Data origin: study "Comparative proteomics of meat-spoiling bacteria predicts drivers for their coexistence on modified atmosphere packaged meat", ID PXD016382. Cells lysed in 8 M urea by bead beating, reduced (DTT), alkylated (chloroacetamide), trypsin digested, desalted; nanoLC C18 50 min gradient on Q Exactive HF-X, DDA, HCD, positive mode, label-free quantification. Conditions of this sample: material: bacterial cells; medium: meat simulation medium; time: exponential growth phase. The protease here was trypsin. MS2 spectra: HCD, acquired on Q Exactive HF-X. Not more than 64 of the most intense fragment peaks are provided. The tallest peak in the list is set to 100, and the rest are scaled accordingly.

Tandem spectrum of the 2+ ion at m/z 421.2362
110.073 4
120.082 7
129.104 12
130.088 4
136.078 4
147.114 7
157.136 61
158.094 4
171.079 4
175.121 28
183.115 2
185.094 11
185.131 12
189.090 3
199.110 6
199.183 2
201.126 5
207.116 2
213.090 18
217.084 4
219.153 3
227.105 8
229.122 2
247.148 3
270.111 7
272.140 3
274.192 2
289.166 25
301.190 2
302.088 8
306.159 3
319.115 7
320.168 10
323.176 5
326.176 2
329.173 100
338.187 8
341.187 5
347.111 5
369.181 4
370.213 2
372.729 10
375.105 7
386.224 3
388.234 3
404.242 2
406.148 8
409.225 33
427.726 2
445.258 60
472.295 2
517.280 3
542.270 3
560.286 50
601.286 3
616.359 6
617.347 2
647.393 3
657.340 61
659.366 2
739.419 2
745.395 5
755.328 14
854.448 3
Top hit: AIPDGVGGR (confidence 99%)
Calculated monoisotopic mass: 840.4454 Da; Share of listed intensity explained: 66%; Cleavages seen: 6 of 8; Cleavage: one end was not made by the enzyme; Order taken from the database: A1-I2
Marked peaks: a2 (157.14); y1-NH3 (158.09); y1 (175.12); PD-CO internal (185.09); b2 (185.13); PD internal (213.09); PDG internal (270.11); y3-NH3 (272.14); y3 (289.17); y7-H2O++ (320.17); IPD internal (326.18); y7++ (329.17); PDGV internal (369.18); y4 (388.23); y5 (445.26); y6-H2O (542.27); y6 (560.29); y7 (657.34)